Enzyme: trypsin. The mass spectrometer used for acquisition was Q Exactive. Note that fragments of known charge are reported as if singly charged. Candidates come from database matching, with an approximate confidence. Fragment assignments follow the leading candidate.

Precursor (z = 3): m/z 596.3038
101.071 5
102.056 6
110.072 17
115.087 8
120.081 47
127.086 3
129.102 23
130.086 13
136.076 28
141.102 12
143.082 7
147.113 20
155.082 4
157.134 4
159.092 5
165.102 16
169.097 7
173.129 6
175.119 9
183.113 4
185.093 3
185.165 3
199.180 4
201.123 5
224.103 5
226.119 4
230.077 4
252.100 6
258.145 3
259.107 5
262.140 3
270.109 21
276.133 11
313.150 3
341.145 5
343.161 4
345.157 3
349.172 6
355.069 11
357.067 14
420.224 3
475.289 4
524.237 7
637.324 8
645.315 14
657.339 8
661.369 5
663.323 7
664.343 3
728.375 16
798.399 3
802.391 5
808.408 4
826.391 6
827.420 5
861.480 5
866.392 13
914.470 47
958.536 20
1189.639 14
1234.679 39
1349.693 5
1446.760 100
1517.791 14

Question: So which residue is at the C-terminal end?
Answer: Lysine, K.

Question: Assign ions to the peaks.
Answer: 147.11 [y1 +K] | 262.14 [y2 +D] | 349.17 [y3 +S] | 1234.68 [y11] | 1349.69 [y12 +D] | 1446.76 [y13 +P] | 1517.79 [y14 +A] | 270.11 [b3 +DGP] | 341.15 [b4 +A] | 663.32 [b13^2] | 129.10 [y1-H2O] | 130.09 [y1-NH3] | 252.10 [b3-H2O] | 313.15 [a4] | 127.09 [GP-CO internal] | 141.10 [PA-CO internal] | 155.08 [GP internal] | 169.10 [PA internal] | 173.13 [LS-CO internal] | 183.11 [LS-H2O internal] | 201.12 [LS internal] | 226.12 [GPA internal] | 120.08 [imm F]

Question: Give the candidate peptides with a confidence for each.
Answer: DGPAPDGRPIFTTLSDK (prob. 0.99)